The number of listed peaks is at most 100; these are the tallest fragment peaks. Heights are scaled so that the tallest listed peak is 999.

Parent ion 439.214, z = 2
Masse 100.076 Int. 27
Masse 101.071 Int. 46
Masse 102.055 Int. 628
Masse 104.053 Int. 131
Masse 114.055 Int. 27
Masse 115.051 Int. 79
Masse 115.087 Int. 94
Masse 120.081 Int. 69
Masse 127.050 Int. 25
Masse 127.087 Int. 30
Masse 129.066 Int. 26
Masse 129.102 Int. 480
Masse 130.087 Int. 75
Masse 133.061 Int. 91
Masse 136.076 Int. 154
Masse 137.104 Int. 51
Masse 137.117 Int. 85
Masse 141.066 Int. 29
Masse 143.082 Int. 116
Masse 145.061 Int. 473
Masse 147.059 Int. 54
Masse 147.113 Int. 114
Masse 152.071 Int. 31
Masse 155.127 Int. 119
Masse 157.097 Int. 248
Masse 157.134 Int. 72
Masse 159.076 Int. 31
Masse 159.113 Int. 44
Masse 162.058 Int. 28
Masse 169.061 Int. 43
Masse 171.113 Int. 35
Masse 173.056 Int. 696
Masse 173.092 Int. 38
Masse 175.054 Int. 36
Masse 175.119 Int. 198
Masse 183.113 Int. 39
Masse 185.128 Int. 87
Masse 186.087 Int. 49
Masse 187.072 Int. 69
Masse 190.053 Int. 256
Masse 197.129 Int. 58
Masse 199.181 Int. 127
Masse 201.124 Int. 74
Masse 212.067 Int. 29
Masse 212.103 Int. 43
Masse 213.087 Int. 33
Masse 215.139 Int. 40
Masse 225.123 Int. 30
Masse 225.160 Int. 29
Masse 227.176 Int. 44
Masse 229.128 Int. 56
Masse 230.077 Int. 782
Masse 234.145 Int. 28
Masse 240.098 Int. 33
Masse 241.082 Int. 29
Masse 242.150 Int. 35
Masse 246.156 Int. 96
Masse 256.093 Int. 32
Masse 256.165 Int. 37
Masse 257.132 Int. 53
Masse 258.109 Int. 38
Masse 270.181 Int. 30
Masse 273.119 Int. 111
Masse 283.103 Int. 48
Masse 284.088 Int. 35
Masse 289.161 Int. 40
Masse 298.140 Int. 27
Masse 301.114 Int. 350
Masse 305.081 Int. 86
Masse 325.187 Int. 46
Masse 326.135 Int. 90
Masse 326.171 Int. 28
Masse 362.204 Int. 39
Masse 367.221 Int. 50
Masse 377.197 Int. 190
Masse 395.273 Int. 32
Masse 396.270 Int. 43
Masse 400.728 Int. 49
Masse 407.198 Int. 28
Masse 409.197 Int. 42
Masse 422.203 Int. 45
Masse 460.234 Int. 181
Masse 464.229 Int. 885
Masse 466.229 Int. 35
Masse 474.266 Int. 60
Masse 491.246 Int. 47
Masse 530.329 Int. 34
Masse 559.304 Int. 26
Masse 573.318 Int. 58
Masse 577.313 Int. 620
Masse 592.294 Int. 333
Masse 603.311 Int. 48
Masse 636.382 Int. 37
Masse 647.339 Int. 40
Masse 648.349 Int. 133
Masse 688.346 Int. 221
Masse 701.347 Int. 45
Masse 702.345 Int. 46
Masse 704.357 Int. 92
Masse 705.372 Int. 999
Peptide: (+43.01)-EGALSMAR - secure
Cleavages seen: 7 of 7 | From protein: MYG1 exonuclease (MYG1, Q9HB07) | Protein positions: 356-363 | Species: Homo sapiens | Measured neutral mass: 876.413 Da
Annotated peaks: 101.071 is GA-CO internal, 102.055 is immonium E, 104.053 is immonium M, 129.066 is GA internal, 145.061 is a1+, 157.134 is AL-CO internal, 173.056 is b1+, 175.119 is y1+, 183.113 is LS-H2O internal, 185.128 is AL internal, 201.124 is LS internal, 212.067 is b2-H2O+, 229.128 is y2-NH3+, 230.077 is b2+, 242.150 is GAL internal, 246.156 is y2+, 273.119 is a3+, 283.103 is b3-H2O+, 289.161 is y5++, 301.114 is b3+, 377.197 is y3+, 464.229 is y4+, 559.304 is y5-H2O+, 577.313 is y5+, 648.349 is y6+, 688.346 is y7-NH3+, 705.372 is y7+

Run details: Taxon: Homo sapiens. Conditions of this sample: material: cells; strain: 143B.TK- and its rho0 derivative (mixed); method: SILAC labelling, Q Exactive; silac mix: rho0 cells versus parental 143B.TK- cells. Digestion was done with trypsin. Fragmentation technique: HCD.